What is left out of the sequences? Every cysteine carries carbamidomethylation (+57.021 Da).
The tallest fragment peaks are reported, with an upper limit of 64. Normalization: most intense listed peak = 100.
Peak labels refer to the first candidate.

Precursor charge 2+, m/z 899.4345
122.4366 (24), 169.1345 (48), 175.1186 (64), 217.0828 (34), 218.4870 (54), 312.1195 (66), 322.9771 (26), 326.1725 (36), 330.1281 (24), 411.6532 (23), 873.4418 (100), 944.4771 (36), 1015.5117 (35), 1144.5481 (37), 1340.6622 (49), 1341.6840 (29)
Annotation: y1 (175.1186) | internal-SE (217.0828) | b3-H2O (312.1195) | internal-PVE (326.1725) | b3 (330.1281) | y9 (873.4418) | y10 (944.4771) | y11 (1015.5117) | y12 (1144.5481) | y14 (1340.6622)
Rank 1: (ac)-ASEQPVEAAPTGGSLADR
How sure: high, 90%
PTMs: acetylation on the N-terminus
Theoretical neutral mass: 1796.8541 Da
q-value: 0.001
Protein match: ATP-dependent RNA helicase dbp5 (dbp5, Q4WIN6)
Protein positions: 2-19
Taxon: Aspergillus fumigatus
Measured neutral mass: 1796.854 Da

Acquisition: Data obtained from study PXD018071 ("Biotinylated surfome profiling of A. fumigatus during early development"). The analysed material came from Aspergillus fumigatus CEA10. Conditions of this sample: strain: CEA10; extract: SDS buffer extract. Enzymatic digestion was performed using trypsin. Instrument = Q Exactive HF.